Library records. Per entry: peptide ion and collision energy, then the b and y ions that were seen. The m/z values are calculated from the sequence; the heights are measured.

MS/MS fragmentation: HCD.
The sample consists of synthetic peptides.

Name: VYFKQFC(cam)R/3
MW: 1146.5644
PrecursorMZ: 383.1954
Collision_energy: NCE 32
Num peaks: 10
175.119 24 y1
263.139 2 b2
335.150 10 y2
369.689 26 y5(2+)
443.224 13 y6(2+)
482.218 38 y3
524.755 4 y7(2+)
610.277 100 y4
738.372 44 y5
885.440 10 y6

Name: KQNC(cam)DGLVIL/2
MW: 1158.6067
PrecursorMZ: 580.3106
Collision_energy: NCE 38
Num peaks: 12
132.102 27 y1
245.186 49 y2
257.161 4 b2
323.634 2 b5(2+)
352.145 2 b6(2+)
371.204 6 b3
531.234 4 b4
646.261 15 b5
703.283 45 b6
816.367 100 b7
915.435 58 b8
1028.519 2 b9

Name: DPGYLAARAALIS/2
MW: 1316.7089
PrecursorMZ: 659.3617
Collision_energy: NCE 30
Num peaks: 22
106.050 2 y1
213.087 38 b2
219.134 30 y2
270.108 85 b3
422.719 7 b8(2+)
433.172 43 b4
458.238 39 b9(2+)
493.756 56 b10(2+)
546.256 30 b5
550.298 26 b11(2+)
601.848 4 y12(2+)
606.840 7 b12(2+)
617.293 14 b6
630.393 9 y6
701.430 24 y7
772.468 80 y8
885.552 100 y9
915.468 7 b9
986.505 39 b10
1048.615 18 y10
1099.589 81 b11
1105.636 20 y11

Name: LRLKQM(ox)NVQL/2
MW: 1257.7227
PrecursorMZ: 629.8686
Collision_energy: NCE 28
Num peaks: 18
132.102 3 y1
260.160 44 y2
270.192 16 b2
359.229 6 y3
383.277 8 b3
393.736 6 b6(2+)
450.758 13 b7(2+)
473.272 4 y4
500.292 64 b8(2+)
511.371 28 b4
564.321 100 b9(2+)
573.327 41 y9(2+)
639.430 22 b5
786.465 14 b6
876.461 5 y7
900.508 27 b7
989.545 8 y8
999.577 89 b8

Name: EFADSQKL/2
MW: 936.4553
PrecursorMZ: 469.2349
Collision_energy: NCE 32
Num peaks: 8
132.102 29 y1
260.197 92 y2
277.118 19 b2
388.255 8 y3
475.287 67 y4
590.314 82 y5
661.352 100 y6
808.420 8 y7

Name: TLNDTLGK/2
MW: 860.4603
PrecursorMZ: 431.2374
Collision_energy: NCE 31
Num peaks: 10
147.113 12 y1
204.134 31 y2
215.139 23 b2
317.218 22 y3
380.714 2 y7(2+)
418.266 21 y4
444.209 5 b4
533.293 16 y5
647.336 100 y6
760.420 13 y7

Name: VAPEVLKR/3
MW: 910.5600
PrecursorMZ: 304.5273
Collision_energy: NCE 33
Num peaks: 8
171.113 8 b2
175.119 100 y1
303.214 15 y2
371.235 26 y6(2+)
416.298 28 y3
515.366 63 y4
644.409 89 y5
741.462 8 y6

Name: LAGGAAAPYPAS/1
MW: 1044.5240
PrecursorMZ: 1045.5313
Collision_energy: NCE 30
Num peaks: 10
274.140 100 y3
299.171 1 b4
370.208 5 b5
437.203 9 y4
441.246 18 b6
512.283 14 b7
534.256 35 y5
605.293 10 y6
609.336 4 b8
772.399 6 b9

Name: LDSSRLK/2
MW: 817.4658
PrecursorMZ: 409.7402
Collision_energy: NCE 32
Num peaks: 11
147.113 7 y1
229.118 17 b2
260.197 2 y2
295.685 13 y5(2+)
353.198 10 y6(2+)
416.298 2 y3
503.330 11 y4
559.283 8 b5
590.362 81 y5
672.367 2 b6
705.389 100 y6